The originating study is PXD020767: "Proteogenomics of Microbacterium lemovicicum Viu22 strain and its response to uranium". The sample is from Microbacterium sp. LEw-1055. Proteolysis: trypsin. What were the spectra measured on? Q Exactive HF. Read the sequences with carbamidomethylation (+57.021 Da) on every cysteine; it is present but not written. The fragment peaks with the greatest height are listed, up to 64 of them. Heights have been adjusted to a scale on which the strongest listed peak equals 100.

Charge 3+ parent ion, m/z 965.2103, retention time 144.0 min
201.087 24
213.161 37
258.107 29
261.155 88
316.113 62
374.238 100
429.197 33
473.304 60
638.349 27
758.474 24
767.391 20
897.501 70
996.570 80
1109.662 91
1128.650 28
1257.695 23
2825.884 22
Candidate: VIQEGKELVIIAEDVEGEALATLVLNK
Conf.: 0.90
Lower-ranked matches: -
Modified residues: none | Formula: C129H221N31O43 | Monoisotopic mass: 2892.6060 Da | Precursor mass error: +1.1 ppm | Intensity explained: 97% | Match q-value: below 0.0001 | Neutral mass: 2892.609 Da | Residues whose order the peaks leave open: V1-I2, Q3-L8, I11-V15, G17-L20, A21-L23, N26-K27
Explained peaks: 261.155 -> y(2) +NK; 374.238 -> y(3) +L; 473.304 -> y(4) +V; 758.474 -> y(7) +ATL; 1128.650 -> y(11); 1257.695 -> y(12) +E; 213.161 -> b(2) +VI; 897.501 -> b(8); 996.570 -> b(9) +V; 1109.662 -> b(10) +I; 638.349 -> b(6)-NH3; 767.391 -> b(7)-NH3; 201.087 -> int(AE); 258.107 -> int(QE); 316.113 -> int(AED); 429.197 -> int(IAED)